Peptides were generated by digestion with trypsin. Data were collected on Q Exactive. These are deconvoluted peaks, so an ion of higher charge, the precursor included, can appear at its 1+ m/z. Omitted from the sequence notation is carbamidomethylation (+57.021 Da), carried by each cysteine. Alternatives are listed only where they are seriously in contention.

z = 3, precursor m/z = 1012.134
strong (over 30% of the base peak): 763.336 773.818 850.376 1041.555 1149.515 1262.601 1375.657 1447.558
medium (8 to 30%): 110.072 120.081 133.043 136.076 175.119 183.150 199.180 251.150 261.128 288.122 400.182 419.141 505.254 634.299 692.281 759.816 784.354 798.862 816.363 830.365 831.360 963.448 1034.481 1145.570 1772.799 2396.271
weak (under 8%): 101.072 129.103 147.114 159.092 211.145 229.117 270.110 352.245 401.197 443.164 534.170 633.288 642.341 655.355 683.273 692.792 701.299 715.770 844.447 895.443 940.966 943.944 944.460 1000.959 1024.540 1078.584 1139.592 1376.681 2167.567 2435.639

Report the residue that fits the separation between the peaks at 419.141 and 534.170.
The step is 115.029; aspartate (D) has residue mass 115.027 and matches it.

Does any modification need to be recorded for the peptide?
Yes. The peptide carries the following: cyclisation to pyroglutamate on the N-terminus and oxidation on M12.

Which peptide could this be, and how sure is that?
[Gln->pyro-Glu]-QFCDEDGKSHLM[Oxidation]VLLLDALSEEGSWR
Confidence: almost certain

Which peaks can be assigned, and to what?
y1 (175.119), y4 (505.254), y5 (634.299), y6 (763.336), y7 (850.376), y8 (963.448), y9 (1034.481), y10 (1149.515), y11 (1262.601), b3 (419.141), b4 (534.170), b12 (1447.558), b13 2+ (773.818), b14 2+ (830.365), b15 (1772.799), b17 2+ (1000.959), b12-NH3 2+ (715.770), internal LD (229.117), internal HL (251.150), internal LM[Oxidation] (261.128), Imm-Q (101.072), Imm-H (110.072), Imm-F (120.081), Imm-C(cam) (133.043), Imm-W (159.092)

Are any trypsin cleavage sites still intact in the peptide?
Count: 1. Location: after K8.

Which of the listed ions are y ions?
y1, y4, y5, y6, y7, y8, y9, y10 and y11.

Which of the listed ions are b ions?
b3, b4, b12, b13, b14, b15 and b17.

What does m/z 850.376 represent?
Peak m/z 850.376 -> y7: the last 7 residues (SEEGSWR), charge 1+.